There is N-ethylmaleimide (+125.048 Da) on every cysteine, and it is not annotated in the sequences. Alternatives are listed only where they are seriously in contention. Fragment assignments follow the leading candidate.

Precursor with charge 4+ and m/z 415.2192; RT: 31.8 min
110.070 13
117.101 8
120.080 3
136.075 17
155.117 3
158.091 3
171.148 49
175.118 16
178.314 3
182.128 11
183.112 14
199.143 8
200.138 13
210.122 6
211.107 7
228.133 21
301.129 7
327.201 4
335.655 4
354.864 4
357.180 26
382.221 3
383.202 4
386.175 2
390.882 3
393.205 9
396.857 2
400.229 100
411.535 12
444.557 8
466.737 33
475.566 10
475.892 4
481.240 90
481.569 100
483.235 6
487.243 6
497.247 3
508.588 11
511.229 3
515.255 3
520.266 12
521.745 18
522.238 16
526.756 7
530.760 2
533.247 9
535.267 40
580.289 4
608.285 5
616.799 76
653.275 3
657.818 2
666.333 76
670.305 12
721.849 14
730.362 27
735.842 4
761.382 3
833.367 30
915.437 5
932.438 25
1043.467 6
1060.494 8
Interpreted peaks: {"y1 +R": 175.118, "y3 +PQ": 400.229, "y4 +D": 515.255, "y6++ +NR": 393.205, "y7++ +F": 466.737, "y8++ +H": 535.267, "y8+++": 357.180, "y9++ +Y": 616.799, "y9+++": 411.535, "y10++ +V": 666.333, "y10+++": 444.557, "y11++ +Q": 730.362, "y11+++": 487.243, "y12+++ +V": 520.266, "b2 +VV": 199.143, "b3 +Q": 327.201, "y1-NH3": 158.091, "y3-H2O": 382.221, "y3-NH3": 383.202, "y4-H2O": 497.247, "y7-NH3": 915.437, "y8-NH3++": 526.756, "y9-NH3++": 608.285, "y10-NH3++": 657.818, "y11-NH3++": 721.849, "a2": 171.148, "internal VQ-CO": 200.138, "internal VQ": 228.133, "internal YH": 301.129, "internal NRD": 386.175, "internal FNRD": 533.247, "imm(H)": 110.070, "imm(F)": 120.080, "imm(Y)": 136.075}
Top candidate: VVQVYHFNRDPQR [99%]
Calculated monoisotopic mass: 1656.8485 Da; Explained intensity: 60%; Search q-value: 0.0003

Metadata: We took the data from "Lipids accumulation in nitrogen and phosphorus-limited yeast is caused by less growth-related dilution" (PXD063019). Species in the dataset: Yarrowia lipolytica and Rhodotorula toruloides. Experimental condition: strain: IFO0880; material: cells; method: label-free data-dependent acquisition, Orbitrap Fusion Lumos. The sample was digested using trypsin. Fragmentation type: HCD.